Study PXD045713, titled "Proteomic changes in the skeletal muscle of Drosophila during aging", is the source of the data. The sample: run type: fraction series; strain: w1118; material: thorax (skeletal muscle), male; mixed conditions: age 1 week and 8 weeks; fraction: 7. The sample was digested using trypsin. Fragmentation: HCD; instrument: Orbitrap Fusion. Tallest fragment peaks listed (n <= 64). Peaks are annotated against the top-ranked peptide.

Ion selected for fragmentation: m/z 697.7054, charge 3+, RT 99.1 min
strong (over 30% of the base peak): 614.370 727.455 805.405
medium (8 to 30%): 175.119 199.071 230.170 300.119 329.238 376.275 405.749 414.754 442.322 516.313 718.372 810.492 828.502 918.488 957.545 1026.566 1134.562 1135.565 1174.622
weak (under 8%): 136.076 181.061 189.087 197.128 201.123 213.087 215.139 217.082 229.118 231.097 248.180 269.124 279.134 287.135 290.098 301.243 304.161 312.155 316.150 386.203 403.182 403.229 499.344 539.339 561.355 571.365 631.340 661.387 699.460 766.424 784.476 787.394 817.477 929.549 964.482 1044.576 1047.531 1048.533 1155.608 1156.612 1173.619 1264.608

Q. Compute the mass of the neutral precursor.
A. The value is 2090.094 Da, the product of (m/z − 1.00728) and 3.

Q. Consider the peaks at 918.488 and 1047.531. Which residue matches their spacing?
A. The gap comes to 129.043. The residue that fits is glutamate (E), residue mass 129.043.

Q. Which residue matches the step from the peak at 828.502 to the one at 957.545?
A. The difference is 129.043, which corresponds to glutamate (E), residue mass 129.043.

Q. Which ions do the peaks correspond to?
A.
175.12 → y1+
189.09 → int. ES-CO
197.13 → int. IT-H2O
199.07 → int. ES-H2O
201.12 → int. IS
213.09 → int. TE-H2O
215.14 → int. IT
217.08 → int. ES
229.12 → int. DI
230.17 → tag ion
231.10 → int. TE
287.14 → y2-NH3+
290.10 → int. SSD
301.24 → a1+
304.16 → y2+
316.15 → int. SDL
329.24 → b1+
386.20 → y3-NH3+
403.18 → int. ISSD
403.23 → y3+
442.32 → b2+
499.34 → b3+
516.31 → y4+
614.37 → b4+
631.34 → y5+
699.46 → a5+
718.37 → y6+
727.46 → b5+
787.39 → y7-H2O+
805.41 → y7+
810.49 → b6-H2O+
828.50 → b6+
918.49 → y8+
929.55 → a7+
957.55 → b7+
1026.57 → b8-H2O+
1044.58 → b8+
1047.53 → y9+
1048.53 → y9+ 13C
1134.56 → y10+
1135.57 → y10+ 13C
1155.61 → b9-H2O+
1156.61 → b9-H2O+ 13C
1173.62 → b9+
1174.62 → b9+ 13C

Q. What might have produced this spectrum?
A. (+229.16)-VLGDITESEISSDLVER
Est. probability: 99%

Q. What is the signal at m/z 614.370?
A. The signal at m/z 614.370 is annotated b4+: the first 4 residues (VLGD), charge 1+.

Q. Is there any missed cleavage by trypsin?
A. None were missed.

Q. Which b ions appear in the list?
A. b1, b2, b3, b4, b5, b6, b7, b8 and b9.

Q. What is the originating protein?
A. Ubiquitin carboxyl-terminal hydrolase 7 (Usp7, Q9VYQ8), residues 554 to 570.